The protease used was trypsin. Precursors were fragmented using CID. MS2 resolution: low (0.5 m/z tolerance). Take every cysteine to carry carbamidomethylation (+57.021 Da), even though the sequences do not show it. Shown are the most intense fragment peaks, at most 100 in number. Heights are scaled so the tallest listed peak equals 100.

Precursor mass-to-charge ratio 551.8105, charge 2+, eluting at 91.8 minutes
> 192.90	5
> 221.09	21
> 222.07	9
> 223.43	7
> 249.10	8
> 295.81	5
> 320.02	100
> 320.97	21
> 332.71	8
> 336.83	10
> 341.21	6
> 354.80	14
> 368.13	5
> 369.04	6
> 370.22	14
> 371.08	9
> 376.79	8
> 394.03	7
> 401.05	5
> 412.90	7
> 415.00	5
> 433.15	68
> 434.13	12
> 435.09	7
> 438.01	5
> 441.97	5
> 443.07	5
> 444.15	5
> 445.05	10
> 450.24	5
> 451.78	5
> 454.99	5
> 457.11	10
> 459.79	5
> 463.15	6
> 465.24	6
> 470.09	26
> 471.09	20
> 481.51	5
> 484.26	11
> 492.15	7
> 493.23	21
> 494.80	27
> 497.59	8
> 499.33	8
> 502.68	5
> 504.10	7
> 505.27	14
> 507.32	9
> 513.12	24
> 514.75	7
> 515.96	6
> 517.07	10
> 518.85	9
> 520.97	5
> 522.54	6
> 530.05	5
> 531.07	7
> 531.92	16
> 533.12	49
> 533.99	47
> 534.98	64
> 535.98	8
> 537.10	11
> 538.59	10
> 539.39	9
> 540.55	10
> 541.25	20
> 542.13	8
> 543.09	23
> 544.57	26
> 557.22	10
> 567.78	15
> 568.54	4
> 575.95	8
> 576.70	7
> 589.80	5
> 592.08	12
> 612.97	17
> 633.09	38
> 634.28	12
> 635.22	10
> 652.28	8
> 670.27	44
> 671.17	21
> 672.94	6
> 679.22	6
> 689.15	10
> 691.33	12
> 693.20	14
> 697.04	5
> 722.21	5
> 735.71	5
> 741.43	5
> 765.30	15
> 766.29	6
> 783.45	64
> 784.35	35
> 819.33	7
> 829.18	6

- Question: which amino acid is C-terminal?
  Phenylalanine (F).

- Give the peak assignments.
  y3 +PGF at 320.02 | y4 +L at 433.15 | y6 +SI at 633.09 | b5 at 470.09 | b6 +S at 557.22 | b7 +I at 670.27 | b8 +L at 783.45 | b7-H2O at 652.28 | b8-H2O at 765.30 | y4 iso1 at 434.13 | y6 iso1 at 634.28 | b7 iso1 at 671.17 | b8-H2O iso1 at 766.29 | b8 iso1 at 784.35

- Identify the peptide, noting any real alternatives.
  - GIADLSILPGF (0.99)

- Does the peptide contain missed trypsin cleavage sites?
  No site was missed.

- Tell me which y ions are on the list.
  y3, y4 and y6.

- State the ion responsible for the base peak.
  m/z 320.02 is identified as y3, representing the last 3 residues (PGF), charge 1+.

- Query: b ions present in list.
  b5, b6, b7 and b8.